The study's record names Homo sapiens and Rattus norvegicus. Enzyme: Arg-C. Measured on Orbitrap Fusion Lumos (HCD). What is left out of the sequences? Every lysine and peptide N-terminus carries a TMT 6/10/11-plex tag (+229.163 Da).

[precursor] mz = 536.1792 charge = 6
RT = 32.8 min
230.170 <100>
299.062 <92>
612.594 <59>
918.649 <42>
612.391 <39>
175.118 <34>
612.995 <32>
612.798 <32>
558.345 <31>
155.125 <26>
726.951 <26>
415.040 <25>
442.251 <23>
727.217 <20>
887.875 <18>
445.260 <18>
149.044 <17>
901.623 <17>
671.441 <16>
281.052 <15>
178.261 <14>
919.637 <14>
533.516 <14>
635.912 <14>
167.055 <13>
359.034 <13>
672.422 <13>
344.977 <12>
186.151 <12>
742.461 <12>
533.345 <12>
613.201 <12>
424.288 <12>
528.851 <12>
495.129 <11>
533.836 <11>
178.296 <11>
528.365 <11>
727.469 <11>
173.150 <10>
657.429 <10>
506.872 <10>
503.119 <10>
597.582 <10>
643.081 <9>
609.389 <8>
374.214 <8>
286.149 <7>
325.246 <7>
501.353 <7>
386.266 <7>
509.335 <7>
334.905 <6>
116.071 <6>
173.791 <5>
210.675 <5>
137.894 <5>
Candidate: KKGPTAAQAKSKQAILAAQR (very likely)
Mods: only the fixed ones | Chemical formula: C129[13C]20H260N35[15N]5O36 | Monoisotopic mass: 3211.0267 Da | Explained intensity: 28% | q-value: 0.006 | Neutral mass: 3211.032 Da | Order not shown by the fragments: K1-G3, P4-A6, Q8-Q13, A14-I15, A18-Q19
Peak assignments:
230.170 <100> whole tag
299.062 <92> ?
612.594 <59> ?
918.649 <42> ?
612.391 <39> ?
175.118 <34> y1
612.995 <32> ?
612.798 <32> ?
558.345 <31> y5
155.125 <26> ?
726.951 <26> b8-NH3^2
415.040 <25> ?
442.251 <23> ?
727.217 <20> ?
887.875 <18> ?
445.260 <18> y4
149.044 <17> ?
901.623 <17> ?
671.441 <16> b7^2
281.052 <15> ?
178.261 <14> ?
919.637 <14> ?
533.516 <14> p-NH3^6+i
635.912 <14> ?
167.055 <13> ?
359.034 <13> ?
672.422 <13> ?
344.977 <12> ?
186.151 <12> ?
742.461 <12> y7
533.345 <12> p-NH3^6
613.201 <12> ?
424.288 <12> b6^3
528.851 <12> ?
495.129 <11> ?
533.836 <11> ?
178.296 <11> ?
528.365 <11> ?
727.469 <11> ?
173.150 <10> ?
657.429 <10> ?
506.872 <10> ?
503.119 <10> ?
597.582 <10> ?
643.081 <9> ?
609.389 <8> ?
374.214 <8> y3
286.149 <7> y2-NH3
325.246 <7> ?
501.353 <7> b3^2
386.266 <7> ?
509.335 <7> ?
334.905 <6> ?
116.071 <6> ?
173.791 <5> ?
210.675 <5> ?
137.894 <5> ?